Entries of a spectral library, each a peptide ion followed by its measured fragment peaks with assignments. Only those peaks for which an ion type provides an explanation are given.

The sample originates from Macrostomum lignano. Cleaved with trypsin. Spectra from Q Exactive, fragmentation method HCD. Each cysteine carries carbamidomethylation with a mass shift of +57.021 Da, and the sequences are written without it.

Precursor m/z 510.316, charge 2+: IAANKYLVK
129.103 ... 1.00 y1-H2O+
130.087 ... 0.52 y1-NH3+
136.076 ... 0.15 immonium Y
147.113 ... 0.49 y1+
157.134 ... 0.64 a2+
185.129 ... 0.50 b2+
246.181 ... 0.15 y2+
257.125 ... 0.13 internal AAN
382.737 ... 0.12 y6++
453.775 ... 0.41 y8++
522.329 ... 0.14 y4+
661.365 ... 0.21 b6+
835.504 ... 0.26 y7+
906.544 ... 0.16 y8+
Confidence: 0.99

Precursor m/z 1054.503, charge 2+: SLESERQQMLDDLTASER
157.108 ... 0.10 y1-H2O+
158.092 ... 0.17 y1-NH3+
173.129 ... 0.55 a2+
175.119 ... 1.00 y1+
201.124 ... 0.24 b2+
217.082 ... 0.16 internal ES
304.161 ... 0.09 y2+
330.166 ... 0.08 b3+
374.165 ... 0.14 y3-NH3+
391.194 ... 0.13 y3+
462.232 ... 0.16 y4+
563.278 ... 0.09 y5+
676.364 ... 0.76 y6+
702.341 ... 0.12 b6+
781.882 ... 0.17 y13++
791.391 ... 0.38 y7+
889.919 ... 0.09 y15++
890.421 ... 0.11 y15++ iso1
1045.997 ... 0.12 precursor-NH3++
1317.608 ... 0.14 b11+
1432.633 ... 0.09 b12+
Confidence: 0.99

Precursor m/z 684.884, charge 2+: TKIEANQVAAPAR
101.072 ... 0.12 immonium Q
143.082 ... 0.13 internal AA
169.097 ... 0.18 internal AP
175.119 ... 0.36 y1+
212.139 ... 0.21 b2-H2O+
230.150 ... 0.89 b2+
240.134 ... 0.11 internal AAP
325.223 ... 0.20 b3-H2O+
326.183 ... 0.14 y3-NH3+
343.209 ... 0.43 y3+
343.234 ... 0.45 b3+
414.246 ... 0.27 y4+
485.283 ... 0.48 y5+
584.352 ... 0.33 y6+
712.411 ... 0.22 y7+
826.454 ... 0.43 y8+
897.491 ... 0.58 y9+
1026.534 ... 1.00 y10+
1139.618 ... 0.94 y11+
Confidence: 0.99

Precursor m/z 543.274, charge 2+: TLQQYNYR
101.072 ... 0.26 immonium Q
136.076 ... 0.12 immonium Y
158.092 ... 0.03 y1-NH3+
175.119 ... 0.13 y1+
187.144 ... 1.00 a2+
215.139 ... 0.13 b2+
242.150 ... 0.03 internal LQ
257.125 ... 0.04 internal QQ
278.114 ... 0.04 internal YN
321.156 ... 0.03 y2-NH3+
338.182 ... 0.09 y2+
343.197 ... 0.03 b3+
435.199 ... 0.05 y3-NH3+
452.226 ... 0.12 y3+
598.261 ... 0.03 y4-NH3+
615.289 ... 0.25 y4+
726.322 ... 0.05 y5-NH3+
743.348 ... 0.29 y5+
854.381 ... 0.16 y6-NH3+
871.407 ... 0.44 y6+
Confidence: 0.99

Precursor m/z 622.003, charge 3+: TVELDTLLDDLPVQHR
101.072 ... 0.11 immonium Q
173.129 ... 1.00 a2+
175.119 ... 0.13 y1+
187.144 ... 0.05 internal TL-CO
197.128 ... 0.07 internal PV
201.124 ... 0.30 b2+
215.139 ... 0.12 internal TL
217.082 ... 0.05 internal DT
229.119 ... 0.07 internal VE
243.134 ... 0.04 internal EL
312.156 ... 0.11 b3-H2O+
312.178 ... 0.06 y2+
318.682 ... 0.07 y5++
330.166 ... 0.15 b3+
344.145 ... 0.05 internal LDD
440.237 ... 0.07 y3+
441.198 ... 0.10 internal DDLP
443.251 ... 0.05 b4+
459.208 ... 0.04 internal ELDT
636.358 ... 0.44 y5+
749.443 ... 0.15 y6+
864.469 ... 0.10 y7+
979.497 ... 0.18 y8+
1092.581 ... 0.17 y9+
Confidence: 0.90